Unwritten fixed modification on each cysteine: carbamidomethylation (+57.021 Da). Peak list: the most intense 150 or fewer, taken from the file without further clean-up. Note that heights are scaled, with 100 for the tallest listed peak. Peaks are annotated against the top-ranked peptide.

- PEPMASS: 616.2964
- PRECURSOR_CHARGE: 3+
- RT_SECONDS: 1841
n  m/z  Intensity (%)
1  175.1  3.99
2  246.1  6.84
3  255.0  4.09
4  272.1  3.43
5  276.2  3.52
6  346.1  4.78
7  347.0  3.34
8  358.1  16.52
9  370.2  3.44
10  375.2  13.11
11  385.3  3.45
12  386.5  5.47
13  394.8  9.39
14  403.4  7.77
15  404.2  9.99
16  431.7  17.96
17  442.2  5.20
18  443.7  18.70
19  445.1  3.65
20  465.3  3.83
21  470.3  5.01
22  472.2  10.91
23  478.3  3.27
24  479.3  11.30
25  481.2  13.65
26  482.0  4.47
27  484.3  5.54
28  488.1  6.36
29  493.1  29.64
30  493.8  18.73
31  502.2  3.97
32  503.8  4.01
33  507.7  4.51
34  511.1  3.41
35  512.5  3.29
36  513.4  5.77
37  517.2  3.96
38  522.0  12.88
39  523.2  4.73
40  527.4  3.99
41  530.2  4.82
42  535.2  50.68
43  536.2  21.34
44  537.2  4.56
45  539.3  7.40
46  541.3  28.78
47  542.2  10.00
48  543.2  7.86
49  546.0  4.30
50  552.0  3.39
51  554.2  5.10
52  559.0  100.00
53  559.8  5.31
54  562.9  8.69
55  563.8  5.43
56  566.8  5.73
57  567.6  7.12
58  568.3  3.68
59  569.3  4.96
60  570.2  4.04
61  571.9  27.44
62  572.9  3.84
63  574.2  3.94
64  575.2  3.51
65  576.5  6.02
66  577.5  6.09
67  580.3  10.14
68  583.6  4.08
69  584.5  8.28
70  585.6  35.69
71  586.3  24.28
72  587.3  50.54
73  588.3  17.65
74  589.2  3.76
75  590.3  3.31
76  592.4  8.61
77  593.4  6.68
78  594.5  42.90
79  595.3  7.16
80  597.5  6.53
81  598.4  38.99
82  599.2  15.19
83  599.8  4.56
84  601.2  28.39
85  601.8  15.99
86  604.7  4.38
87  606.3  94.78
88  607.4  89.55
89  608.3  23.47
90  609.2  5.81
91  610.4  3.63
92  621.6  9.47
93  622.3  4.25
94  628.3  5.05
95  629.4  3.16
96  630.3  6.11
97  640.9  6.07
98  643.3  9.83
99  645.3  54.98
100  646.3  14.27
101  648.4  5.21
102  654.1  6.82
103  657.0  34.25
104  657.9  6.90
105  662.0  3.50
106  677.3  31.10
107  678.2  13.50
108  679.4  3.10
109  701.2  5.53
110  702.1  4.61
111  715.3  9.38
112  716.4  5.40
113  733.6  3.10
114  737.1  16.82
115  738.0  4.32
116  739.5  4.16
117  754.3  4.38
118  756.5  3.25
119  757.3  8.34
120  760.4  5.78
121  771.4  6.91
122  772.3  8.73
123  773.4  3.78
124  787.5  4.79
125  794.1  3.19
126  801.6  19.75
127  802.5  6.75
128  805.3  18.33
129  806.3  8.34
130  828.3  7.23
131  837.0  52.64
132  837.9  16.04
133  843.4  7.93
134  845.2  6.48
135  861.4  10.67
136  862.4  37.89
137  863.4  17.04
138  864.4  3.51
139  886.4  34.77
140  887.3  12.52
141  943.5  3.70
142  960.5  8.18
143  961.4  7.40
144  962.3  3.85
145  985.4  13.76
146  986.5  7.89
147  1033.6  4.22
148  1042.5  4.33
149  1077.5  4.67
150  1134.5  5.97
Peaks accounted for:
606.3  y5
837.0  b16(2+)
535.2  y4
862.4  y8
585.6  b11(2+)
886.4  b8
657.0  b13(2+)
677.3  y6
493.1  b9(2+)
541.3  b5
536.2  y4 13C
801.6  b15(2+)
443.7  b8(2+)
805.3  y7
431.7  y8(2+)
863.4  y8 13C
737.1  b14(2+)
358.1  y3-NH3
985.4  b9
481.2  y9(2+)
678.2  y6 13C
375.2  y3
522.0  b10(2+)
887.3  b8 13C
472.2  y9-H2O(2+)
542.2  b5 13C
621.6  b12(2+)
757.3  b7
806.3  y7 13C
986.5  b9 13C
246.1  y2
442.2  b4
628.3  b6
1042.5  b10
175.1  y1
517.2  y4-H2O
272.1  b2
Proposed peptide: RDVAVSEEVGQAACEAR (prob. 0.99)
Formula: C73H123N25O29S; Precursor error: +1.9 ppm; Bonds covered: 14 of 16; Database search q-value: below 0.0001; Order taken from the database: R1-D2, V3-A4

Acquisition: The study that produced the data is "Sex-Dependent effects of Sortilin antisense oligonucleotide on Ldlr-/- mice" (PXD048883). Species of origin: Mus musculus. Experimental condition: material: aortic arch; genotype: Ldlr knockout; medium: high-fat diet; time: 15 weeks of treatment; treatment: control antisense oligonucleotide (ASO-CT). Peptides were generated by digestion with trypsin. Mass spectrometer Orbitrap Fusion Lumos, fragmentation CID. Expect fragment mass errors of up to 0.5 m/z.